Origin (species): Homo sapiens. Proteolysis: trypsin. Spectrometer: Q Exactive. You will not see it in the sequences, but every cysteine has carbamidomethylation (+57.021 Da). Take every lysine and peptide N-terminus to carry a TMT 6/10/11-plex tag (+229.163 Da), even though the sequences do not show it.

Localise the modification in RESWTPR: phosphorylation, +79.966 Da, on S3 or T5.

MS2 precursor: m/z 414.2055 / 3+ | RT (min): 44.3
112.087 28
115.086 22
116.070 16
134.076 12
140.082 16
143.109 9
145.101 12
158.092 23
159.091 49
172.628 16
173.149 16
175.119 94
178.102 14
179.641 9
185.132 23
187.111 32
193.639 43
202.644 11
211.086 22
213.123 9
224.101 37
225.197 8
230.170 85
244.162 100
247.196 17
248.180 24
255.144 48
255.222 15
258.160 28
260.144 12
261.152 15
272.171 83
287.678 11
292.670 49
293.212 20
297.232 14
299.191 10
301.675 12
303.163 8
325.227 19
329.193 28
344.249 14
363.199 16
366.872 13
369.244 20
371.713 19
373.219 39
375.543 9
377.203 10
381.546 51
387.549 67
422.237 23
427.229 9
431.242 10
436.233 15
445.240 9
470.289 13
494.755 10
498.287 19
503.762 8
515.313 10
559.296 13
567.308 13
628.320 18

With the modification at S3, the peptide reads RES(ph)WTPR. The assignment to S3 agrees with y3^2 at 187.111, y3 at 373.219 and y4 at 559.296, while the assignment to T5 does not.

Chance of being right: 99%
Peak assignments: 175.119: y1 | 230.170: whole tag | 272.171: y2 | 381.546: precursor-98^3 | 292.670: b3-98^2 | 159.091: Imm-W | 255.144: y2-17 | 193.639: b1^2 | 373.219: y3 | 187.111: y3^2 | 112.087: Imm-R-17 | 258.160: b2^2 | 158.092: y1-17 | 498.287: b2-17 | 628.320: y5-98 | 436.233: b5-98^2 | 559.296: y4 | 515.313: b2